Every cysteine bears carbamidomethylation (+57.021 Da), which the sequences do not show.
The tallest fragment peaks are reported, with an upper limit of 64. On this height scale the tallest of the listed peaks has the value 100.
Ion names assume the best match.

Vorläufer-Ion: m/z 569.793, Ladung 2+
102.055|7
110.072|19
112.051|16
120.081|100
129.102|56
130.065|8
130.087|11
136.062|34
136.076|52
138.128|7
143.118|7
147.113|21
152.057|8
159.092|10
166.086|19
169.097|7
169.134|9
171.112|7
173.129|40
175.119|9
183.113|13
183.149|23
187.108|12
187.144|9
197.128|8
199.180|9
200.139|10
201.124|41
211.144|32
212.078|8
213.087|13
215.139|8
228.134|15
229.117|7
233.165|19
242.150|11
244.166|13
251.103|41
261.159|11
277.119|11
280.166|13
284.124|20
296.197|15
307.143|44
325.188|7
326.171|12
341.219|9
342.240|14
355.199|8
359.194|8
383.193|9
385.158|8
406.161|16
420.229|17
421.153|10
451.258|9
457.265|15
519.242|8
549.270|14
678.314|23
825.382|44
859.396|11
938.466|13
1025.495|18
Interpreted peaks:
| m/z | ion |
|---|---|
| 102.055 | imm E |
| 120.081 | imm F |
| 129.102 | y1-H2O |
| 130.087 | y1-NH3 |
| 147.113 | y1 |
| 173.129 | a2 |
| 183.113 | b2-H2O |
| 201.124 | b2 |
| 296.197 | b3-H2O |
| 307.143 | y2 |
| 406.161 | internal-FEE |
| 420.229 | y3 |
| 519.242 | internal-IFEE |
| 549.270 | y4 |
| 678.314 | y5 |
| 825.382 | y6 |
| 938.466 | y7 |
| 1025.495 | y8 |
Putative peptide: LSIFEEICK (99%)
Cleavages seen: 8 of 8; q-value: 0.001; Protein match: Phosphoribosylformylglycinamidine synthase (ADE6, P38972); Position in protein: 600-608; Precursor neutral mass: 1137.571 Da; Stretches of unproven order: none

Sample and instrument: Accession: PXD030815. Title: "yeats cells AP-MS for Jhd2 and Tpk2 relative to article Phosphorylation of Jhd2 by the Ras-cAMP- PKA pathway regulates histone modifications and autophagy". The sample material stems from Saccharomyces cerevisiae. The sample: material: affinity-purified protein complexes from cell lysate; medium: YPD rich medium; time: grown to OD600 1.0; extract: anti-FLAG or IgG bead affinity purification, on-bead trypsin digest. Enzyme used for proteolysis: trypsin. Instrument: Q Exactive HF, HCD.